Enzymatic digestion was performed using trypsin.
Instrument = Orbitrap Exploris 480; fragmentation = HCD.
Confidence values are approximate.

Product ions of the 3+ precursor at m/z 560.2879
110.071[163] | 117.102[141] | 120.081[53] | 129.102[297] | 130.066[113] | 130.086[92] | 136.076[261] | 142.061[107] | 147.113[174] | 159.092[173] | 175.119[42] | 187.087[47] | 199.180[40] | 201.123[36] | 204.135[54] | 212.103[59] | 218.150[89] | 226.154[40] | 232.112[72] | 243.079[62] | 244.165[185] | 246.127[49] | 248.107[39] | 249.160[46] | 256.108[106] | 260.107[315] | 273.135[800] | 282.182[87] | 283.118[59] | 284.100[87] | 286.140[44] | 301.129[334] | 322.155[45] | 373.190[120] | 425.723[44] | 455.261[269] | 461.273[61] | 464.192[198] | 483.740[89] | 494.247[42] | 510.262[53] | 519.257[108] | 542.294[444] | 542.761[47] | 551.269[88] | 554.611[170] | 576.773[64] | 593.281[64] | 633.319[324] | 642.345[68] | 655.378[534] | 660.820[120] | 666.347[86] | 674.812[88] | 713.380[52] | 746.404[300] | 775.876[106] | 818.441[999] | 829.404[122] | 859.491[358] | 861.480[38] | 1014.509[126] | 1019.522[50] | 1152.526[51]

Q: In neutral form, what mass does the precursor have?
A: 1677.842 Da, found by subtracting 1.00728 from the m/z and multiplying the difference by 3.

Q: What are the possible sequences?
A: KGDLLN(+0.98)AHYDGYLAK (confidence 0.99)

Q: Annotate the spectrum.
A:
m/z 110.071: imm(H)
m/z 129.102: y1-H2O
m/z 130.086: y1-NH3
m/z 136.076: imm(Y)
m/z 147.113: y1
m/z 201.123: y2-NH3
m/z 218.150: y2
m/z 286.140: internal GDL
m/z 425.723: b8^2+
m/z 483.740: y8^2+
m/z 519.257: y9^2+
m/z 554.611: prec-NH3^3+
m/z 576.773: y10^2+
m/z 593.281: b11^2+
m/z 633.319: y11^2+
m/z 642.345: b6
m/z 666.347: y6
m/z 674.812: b12^2+
m/z 713.380: b7
m/z 775.876: y14^2+
m/z 829.404: y7
m/z 1152.526: y10

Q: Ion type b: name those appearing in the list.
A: b6, b7, b8, b11 and b12.

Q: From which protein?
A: Peptidyl-prolyl cis-trans isomerase FKBP7 (Fkbp7, O54998), residues 48 to 62.

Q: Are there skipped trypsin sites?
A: The sequence shows 1: after K1.

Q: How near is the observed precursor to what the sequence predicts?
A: m/z (calc) = 560.2860; error = +3.4 ppm.